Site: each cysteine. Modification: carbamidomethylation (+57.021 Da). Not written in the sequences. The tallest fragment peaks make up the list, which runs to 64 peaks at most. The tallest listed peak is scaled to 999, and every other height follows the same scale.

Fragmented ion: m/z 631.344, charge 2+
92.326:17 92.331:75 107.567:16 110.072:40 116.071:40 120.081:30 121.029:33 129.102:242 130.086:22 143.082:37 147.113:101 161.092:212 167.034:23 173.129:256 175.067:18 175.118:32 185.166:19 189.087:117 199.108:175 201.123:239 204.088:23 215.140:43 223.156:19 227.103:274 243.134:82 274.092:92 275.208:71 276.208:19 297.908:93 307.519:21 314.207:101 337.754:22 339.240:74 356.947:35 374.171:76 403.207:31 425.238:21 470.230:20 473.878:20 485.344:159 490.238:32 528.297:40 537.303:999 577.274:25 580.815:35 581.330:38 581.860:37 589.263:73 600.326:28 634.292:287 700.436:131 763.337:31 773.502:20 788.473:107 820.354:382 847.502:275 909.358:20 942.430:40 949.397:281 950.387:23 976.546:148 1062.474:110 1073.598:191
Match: TSPEFSQPLKK
Est. probability: 99%
Elemental formula: C57H92N14O18 | Calculated mass: 1260.6714 Da | Intensity explained: 47% | Cleavages seen: 8 of 10 | Protein: Thioredoxin-related transmembrane protein 1 (Tmx1, Q8VBT0) | Location: 222-232 | Organism: Mus musculus | Residues whose order the peaks leave open: S6-Q7, P8-L9
Interpreted peaks: y1 (147.113), y2 (275.208), y4 (485.344), y6 (700.436), y7 (847.502), y8 (976.546), y9 (1073.598), y9^2+ (537.303), y10^2+ (580.815), b2 (189.087), y1-H2O (129.102), y1-NH3 (130.086), y9-H2O^2+ (528.297), a2 (161.092), int. PLK (339.240), int. PEF (374.171), int. PEFSQ (589.263), imm. F (120.081)
Apparently also in the isolation window: SLLEGEGSSGGGGR (2+), giving y1 (175.118), b2 (201.123), b3 (314.207), y5 (403.207), y6 (490.238), y8 (634.292), y9 (763.337), y10 (820.354), y11 (949.397), y12 (1062.474)

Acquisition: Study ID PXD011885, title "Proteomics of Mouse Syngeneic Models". The sample was obtained from Mus musculus. Experimental condition: strain: LLCsr; tumor type: lung cancer; extract: membrane-enriched fraction. The digestion used trypsin. Fragmentation by HCD; spectra measured on Q Exactive.